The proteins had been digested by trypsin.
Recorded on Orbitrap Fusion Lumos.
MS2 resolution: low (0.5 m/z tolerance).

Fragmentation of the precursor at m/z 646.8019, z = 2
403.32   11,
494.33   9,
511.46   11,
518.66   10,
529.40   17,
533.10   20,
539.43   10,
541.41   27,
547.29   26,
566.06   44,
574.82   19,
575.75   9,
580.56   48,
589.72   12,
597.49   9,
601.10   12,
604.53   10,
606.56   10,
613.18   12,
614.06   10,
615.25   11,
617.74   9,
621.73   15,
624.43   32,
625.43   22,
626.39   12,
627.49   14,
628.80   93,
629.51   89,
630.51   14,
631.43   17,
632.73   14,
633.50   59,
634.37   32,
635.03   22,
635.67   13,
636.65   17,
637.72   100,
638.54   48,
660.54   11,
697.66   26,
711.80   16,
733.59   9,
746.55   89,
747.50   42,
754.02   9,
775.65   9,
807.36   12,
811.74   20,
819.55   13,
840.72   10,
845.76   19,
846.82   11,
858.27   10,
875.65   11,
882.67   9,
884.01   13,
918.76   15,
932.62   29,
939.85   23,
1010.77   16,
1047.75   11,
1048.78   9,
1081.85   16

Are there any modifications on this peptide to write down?
None to report.

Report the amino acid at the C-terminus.
The residue is arginine (R).

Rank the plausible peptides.
GSTDSVLDDVER [almost certain]

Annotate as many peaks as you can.
403.32: y3
529.40: b6-H2O
547.29: b6
633.50: y5
634.37: y5 M+1
637.72: p-H2O 2+
660.54: b7
746.55: y6
747.50: y6 M+1
775.65: b8
845.76: y7
846.82: y7 M+1
932.62: y8
1047.75: y9

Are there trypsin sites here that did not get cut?
None.